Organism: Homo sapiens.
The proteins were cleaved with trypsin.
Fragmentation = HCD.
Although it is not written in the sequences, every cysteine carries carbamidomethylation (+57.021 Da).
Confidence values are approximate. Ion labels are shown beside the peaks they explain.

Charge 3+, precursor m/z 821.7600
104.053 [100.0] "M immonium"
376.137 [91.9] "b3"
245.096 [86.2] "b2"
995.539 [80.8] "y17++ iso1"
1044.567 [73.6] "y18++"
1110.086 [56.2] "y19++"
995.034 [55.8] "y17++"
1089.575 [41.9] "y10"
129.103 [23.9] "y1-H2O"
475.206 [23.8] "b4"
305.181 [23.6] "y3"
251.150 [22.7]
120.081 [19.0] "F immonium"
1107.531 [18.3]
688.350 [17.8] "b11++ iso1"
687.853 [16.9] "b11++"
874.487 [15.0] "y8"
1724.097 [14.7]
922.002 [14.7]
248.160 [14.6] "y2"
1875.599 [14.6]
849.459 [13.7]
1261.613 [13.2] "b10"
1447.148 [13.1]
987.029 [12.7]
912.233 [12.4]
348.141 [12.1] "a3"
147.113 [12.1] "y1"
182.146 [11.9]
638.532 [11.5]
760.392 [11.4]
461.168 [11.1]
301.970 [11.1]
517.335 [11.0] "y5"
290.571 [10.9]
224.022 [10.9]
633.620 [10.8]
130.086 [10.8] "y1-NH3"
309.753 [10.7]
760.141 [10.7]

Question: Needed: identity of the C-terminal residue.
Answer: Lysine (K).

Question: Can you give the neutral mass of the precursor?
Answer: Evaluating 3 × (m/z − 1.00728) gives 2462.258 Da.

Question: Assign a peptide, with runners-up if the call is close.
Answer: (ac)-AMMVFPREEKLSQDEIVLGTK [99%]

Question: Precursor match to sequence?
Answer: +1.3 ppm, based on a calculated m/z of 821.7589.

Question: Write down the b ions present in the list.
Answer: b2, b3, b4, b10 and b11.